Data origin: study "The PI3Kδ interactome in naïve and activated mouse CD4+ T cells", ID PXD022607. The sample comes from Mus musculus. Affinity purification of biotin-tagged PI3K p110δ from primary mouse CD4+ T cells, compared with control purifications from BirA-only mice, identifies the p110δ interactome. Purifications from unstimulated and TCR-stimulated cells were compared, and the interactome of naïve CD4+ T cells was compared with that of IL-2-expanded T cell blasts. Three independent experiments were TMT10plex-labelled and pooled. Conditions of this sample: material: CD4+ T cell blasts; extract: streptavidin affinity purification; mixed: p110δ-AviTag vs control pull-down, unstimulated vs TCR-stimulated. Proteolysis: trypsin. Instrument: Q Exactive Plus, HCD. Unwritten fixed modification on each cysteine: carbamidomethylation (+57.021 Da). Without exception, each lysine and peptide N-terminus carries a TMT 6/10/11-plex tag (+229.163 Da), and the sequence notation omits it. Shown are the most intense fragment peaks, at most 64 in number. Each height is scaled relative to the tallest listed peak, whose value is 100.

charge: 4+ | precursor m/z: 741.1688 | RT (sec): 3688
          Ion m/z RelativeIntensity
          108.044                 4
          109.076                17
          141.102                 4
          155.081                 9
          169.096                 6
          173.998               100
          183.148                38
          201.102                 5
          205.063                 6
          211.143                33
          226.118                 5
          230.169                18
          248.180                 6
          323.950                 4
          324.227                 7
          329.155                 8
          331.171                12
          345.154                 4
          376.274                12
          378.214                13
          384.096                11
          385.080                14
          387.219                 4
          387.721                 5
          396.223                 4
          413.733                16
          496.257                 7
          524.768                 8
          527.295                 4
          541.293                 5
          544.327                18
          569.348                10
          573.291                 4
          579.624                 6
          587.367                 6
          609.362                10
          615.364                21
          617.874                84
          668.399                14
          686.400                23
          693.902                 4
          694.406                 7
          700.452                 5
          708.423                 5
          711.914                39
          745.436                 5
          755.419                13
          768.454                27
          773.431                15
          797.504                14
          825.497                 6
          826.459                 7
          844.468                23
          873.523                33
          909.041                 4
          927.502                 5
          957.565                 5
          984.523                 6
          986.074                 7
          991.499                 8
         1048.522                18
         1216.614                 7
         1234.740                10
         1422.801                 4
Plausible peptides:
1. SLNAASAM[+15.9949]GPAPLLSTPPSRPPQVK (very high, 99%)
Chemical formula: C125[13C]8H223N33[15N]2O38S
Error: -2.1 ppm
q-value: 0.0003
Protein: DNA-binding protein SATB1 (Satb1, Q60611)
Location: 451-475
Protein's organism: Mus musculus
Stretches of unproven order: S1-N3, P12-L13, P18-R20, P22-V24
Fragment matches: 376.274 y1+; 700.452 y4+; 797.504 y5+; 569.348 y8++; 1234.740 y9+; 617.874 y9++; 668.399 y10++; 711.914 y11++; 768.454 y12++; 873.523 y14++; 909.041 y15++; 957.565 y16++; 986.074 y17++; 544.327 b3+; 615.364 b4+; 686.400 b5+; 773.431 b6+; 844.468 b7+; 991.499 b8+; 1048.522 b9+; 1216.614 b11+; 609.362 y9-NH3++; 527.295 b3-NH3+; 755.419 b6-H2O+; 826.459 b7-H2O+; 927.502 b8-CH4SO+; 984.523 b9-CH4SO+; 587.367 a4+; 745.436 a6+; 141.102 int. PA-CO; 155.081 int. GP; 169.096 int. PA; 183.148 int. PL-CO; 205.063 int. M[+15.9949]G; 211.143 int. PL; 226.118 int. PQ; 324.227 int. PLL; 230.169 intact tag